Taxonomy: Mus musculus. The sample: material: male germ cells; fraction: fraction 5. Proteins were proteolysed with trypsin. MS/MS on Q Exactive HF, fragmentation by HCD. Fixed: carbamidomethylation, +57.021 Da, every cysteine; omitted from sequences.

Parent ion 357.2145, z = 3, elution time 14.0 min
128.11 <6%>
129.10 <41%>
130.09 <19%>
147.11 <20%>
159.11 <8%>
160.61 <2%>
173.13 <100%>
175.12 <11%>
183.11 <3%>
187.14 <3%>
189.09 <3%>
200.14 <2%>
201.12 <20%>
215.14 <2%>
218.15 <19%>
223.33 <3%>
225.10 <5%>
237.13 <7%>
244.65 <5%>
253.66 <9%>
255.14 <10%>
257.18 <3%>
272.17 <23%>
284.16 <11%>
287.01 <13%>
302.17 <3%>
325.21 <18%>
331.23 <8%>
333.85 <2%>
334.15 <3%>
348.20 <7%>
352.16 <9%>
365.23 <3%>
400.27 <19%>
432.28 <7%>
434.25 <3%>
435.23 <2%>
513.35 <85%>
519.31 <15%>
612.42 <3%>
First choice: KVHSVSTLAK
Certainty: 99%
Modifications: none
Elemental formula: C47H84N14O14
Theoretical neutral mass: 1068.6291 Da
Mass error: -7.0 ppm
Share of listed intensity explained: 34%
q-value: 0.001
Species: Mus musculus
Identified fragments:
129.10  y(1)-H2O
130.09  y(1)-NH3
147.11  y(1)
200.14  y(2)-H2O
201.12  y(2)-NH3
218.15  y(2)
284.16  int. STL-H2O
302.17  int. STL
331.23  y(3)
348.20  b(3)-NH3
365.23  b(3)
432.28  y(4)
434.25  b(4)-H2O
435.23  b(4)-NH3
519.31  y(5)